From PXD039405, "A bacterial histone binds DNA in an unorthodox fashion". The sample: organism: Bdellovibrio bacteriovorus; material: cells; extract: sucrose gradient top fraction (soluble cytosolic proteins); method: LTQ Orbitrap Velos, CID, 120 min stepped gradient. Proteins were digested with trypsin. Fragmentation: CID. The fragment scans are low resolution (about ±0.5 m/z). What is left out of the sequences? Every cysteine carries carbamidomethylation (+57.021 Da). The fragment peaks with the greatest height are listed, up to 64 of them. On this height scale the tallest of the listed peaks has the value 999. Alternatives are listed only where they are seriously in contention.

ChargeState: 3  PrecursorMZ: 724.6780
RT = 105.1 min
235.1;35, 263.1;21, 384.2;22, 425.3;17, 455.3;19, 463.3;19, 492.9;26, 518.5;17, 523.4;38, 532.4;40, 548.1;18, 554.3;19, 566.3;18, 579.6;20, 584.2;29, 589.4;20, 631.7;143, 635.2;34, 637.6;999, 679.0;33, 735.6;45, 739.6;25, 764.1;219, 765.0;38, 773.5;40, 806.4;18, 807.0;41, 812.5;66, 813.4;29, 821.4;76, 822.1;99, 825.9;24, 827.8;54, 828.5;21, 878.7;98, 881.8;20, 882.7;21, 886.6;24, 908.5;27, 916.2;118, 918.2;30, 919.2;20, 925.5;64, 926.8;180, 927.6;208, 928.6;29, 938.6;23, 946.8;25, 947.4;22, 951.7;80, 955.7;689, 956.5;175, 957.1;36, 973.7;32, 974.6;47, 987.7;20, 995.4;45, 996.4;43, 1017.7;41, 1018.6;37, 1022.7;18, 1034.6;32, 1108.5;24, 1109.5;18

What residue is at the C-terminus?
Lysine, K.

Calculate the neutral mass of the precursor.
Result 2171.012 Da; calc: (m/z − 1.00728) × 3.

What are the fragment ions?
y5 = 584.2 | y8 +IEV = 925.5 | y12²⁺ = 635.2 | y13²⁺ +S = 679.0 | y14²⁺ +I = 735.6 | y15²⁺ +G = 764.1 | y16²⁺ +D = 821.4 | y17²⁺ +N = 878.7 | y18²⁺ +P = 926.8 | y19²⁺ +G = 955.7 | y19³⁺ = 637.6 | b2 +DF = 263.1 | y8-NH3 = 908.5 | a2 = 235.1 | y19-H2O³⁺ or y19-NH3³⁺ = 631.7

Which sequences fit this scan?
DFGPNDGISSSAVIEVEHNGK, probability 99%

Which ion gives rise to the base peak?
That peak, m/z 637.6, is y19³⁺: the last 19 residues (GPNDGISSSAVIEVEHNGK), charge 3+.

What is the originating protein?
Transcription elongation factor GreA/GreB C-terminal domain-containing protein (B9G79_01420, A0A1Z3N4B5, Bdellovibrio bacteriovorus), residues 78 to 98.

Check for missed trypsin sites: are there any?
No.

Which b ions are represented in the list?
b2.